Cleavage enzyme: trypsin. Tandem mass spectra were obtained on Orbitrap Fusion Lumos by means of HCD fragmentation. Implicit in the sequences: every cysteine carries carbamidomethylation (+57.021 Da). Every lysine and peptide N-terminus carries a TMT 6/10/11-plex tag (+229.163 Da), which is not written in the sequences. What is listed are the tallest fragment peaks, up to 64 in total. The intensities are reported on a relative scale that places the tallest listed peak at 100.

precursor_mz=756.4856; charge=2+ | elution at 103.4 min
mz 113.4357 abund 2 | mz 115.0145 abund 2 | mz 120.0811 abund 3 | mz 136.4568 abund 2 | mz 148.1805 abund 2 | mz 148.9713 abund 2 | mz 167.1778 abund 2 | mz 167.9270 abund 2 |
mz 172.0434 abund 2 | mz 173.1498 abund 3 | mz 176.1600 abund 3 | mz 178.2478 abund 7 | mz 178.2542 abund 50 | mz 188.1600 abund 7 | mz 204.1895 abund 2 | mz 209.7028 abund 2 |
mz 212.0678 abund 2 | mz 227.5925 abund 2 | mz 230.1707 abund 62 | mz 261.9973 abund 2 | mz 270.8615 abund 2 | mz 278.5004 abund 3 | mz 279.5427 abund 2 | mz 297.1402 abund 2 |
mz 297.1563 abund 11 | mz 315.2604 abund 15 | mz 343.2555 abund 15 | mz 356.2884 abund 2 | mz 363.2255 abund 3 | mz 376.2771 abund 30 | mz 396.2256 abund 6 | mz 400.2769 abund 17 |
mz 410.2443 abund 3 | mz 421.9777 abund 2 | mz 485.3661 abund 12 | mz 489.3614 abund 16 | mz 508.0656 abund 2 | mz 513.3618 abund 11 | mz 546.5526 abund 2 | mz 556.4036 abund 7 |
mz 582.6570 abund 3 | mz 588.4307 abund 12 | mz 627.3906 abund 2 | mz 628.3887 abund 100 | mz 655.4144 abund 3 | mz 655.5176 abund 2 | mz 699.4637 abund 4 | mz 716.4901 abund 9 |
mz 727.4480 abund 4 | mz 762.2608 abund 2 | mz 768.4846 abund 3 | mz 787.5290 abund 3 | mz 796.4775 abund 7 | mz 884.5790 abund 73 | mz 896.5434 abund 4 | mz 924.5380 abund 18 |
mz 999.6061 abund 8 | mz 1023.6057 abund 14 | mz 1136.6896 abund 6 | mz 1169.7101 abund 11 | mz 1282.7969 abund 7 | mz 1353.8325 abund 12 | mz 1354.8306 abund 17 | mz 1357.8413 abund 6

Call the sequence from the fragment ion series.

The uncharged mass of the precursor at m/z 756.4856 (2+) is 1510.957 Da.

y series, C-terminal end first, starting from the mass of water plus a proton (19.018):
y1 376.2771: +357.2593 = K(+229.16)
y2 489.3614: +113.0843 = L/I
y3 588.4307: +99.0693 = V
y4 716.4901: +128.0594 = Q
y5 787.5290: +71.0389 = A
y6 884.5790: +97.0500 = P
y7 999.6061: +115.0271 = D
y9 1169.7101: +170.1040 = possibly A + V, or G + L/I
Subtracting the last y ion from MH+: 342.25 = L/I with the terminal +229.16

Series: b; read from: N-terminus; start: a proton (1.007):
b1 343.2555: +342.2482 = L/I with the terminal +229.16
b2 400.2769: +57.0214 = G
b3 513.3618: +113.0849 = L/I
b4 628.3887: +115.0269 = D
b6 796.4775: +168.0888 = possibly A + P
b7 924.5380: +128.0605 = Q
b8 1023.6057: +99.0677 = V
b9 1136.6896: +113.0839 = L/I
Taking water and the last b ion from MH+ leaves 357.26 = K(+229.16)

The peptide assignment is LGLDPAQVLK, for which the calculated mass is 1510.949 Da. The steps do not tell L from I, so the letters chosen there are not shown by the ladders.

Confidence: almost certain
Ion assignments: whole tag = 230.17 | PAQ internal = 297.16 | a1 = 315.26 | b1 = 343.26 | y1 = 376.28 | PAQV internal = 396.23 | b2 = 400.28 | a3 = 485.37 | y2 = 489.36 | b3 = 513.36 | y3 = 588.43 | b4 = 628.39 | y4-NH3 = 699.46 | y4 = 716.49 | a6 = 768.48 | y5 = 787.53 | b6 = 796.48 | y6 = 884.58 | a7 = 896.54 | b7 = 924.54 | y7 = 999.61 | b8 = 1023.61 | b9 = 1136.69 | y9 = 1169.71